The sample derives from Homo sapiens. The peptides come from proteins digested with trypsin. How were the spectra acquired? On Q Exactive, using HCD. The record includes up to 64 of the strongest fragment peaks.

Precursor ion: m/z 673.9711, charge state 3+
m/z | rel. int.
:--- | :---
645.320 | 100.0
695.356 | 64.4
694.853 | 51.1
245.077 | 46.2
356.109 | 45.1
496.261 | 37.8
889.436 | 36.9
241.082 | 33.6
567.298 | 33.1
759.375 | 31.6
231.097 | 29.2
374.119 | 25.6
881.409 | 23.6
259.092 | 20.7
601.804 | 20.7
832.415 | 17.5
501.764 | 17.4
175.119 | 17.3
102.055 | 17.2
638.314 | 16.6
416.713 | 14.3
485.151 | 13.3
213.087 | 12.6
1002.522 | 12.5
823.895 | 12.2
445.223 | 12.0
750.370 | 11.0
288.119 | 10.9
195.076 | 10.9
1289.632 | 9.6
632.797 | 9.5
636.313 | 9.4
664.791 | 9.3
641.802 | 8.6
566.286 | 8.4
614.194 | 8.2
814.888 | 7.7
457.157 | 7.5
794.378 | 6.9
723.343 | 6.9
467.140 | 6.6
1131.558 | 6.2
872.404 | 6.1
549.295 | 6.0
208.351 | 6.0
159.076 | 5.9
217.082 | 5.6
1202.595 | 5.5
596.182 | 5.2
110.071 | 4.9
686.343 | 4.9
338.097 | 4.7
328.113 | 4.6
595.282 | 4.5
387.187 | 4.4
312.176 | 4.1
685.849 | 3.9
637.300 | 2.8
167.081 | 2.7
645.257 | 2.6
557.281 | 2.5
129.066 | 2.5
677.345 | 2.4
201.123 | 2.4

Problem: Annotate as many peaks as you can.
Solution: y1 = 175.119; y2 = 312.176; y4 = 496.261; y5 = 567.298; y6 = 695.356; y7 = 832.415; y7^2 = 416.713; y8 = 889.436; y8^2 = 445.223; y9 = 1002.522; y9^2 = 501.764; y10 = 1131.558; y10^2 = 566.286; y11 = 1202.595; y11^2 = 601.804; y12 = 1289.632; y12^2 = 645.320; y13^2 = 694.853; y14^2 = 759.375; y15^2 = 823.895; y16^2 = 881.409; b2 = 259.092; b3 = 374.119; y6-H2O = 677.345; y8-NH3 = 872.404; y10-H2O^2 = 557.281; y12-H2O^2 = 636.313; y13-H2O^2 = 685.849; y13-NH3^2 = 686.343; y14-H2O^2 = 750.370; y15-H2O^2 = 814.888; b2-H2O = 241.082; b3-H2O = 356.109; b4-H2O = 485.151; b5-H2O = 614.194; a1 = 102.055; a2 = 231.097; internal SA = 159.076; internal ED-CO = 217.082; internal ED = 245.077; internal SAE = 288.119; internal EVSA = 387.187; imm(H) = 110.071

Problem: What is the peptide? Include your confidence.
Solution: {"EEDEEVSAELGHQAPSHR": "99%"}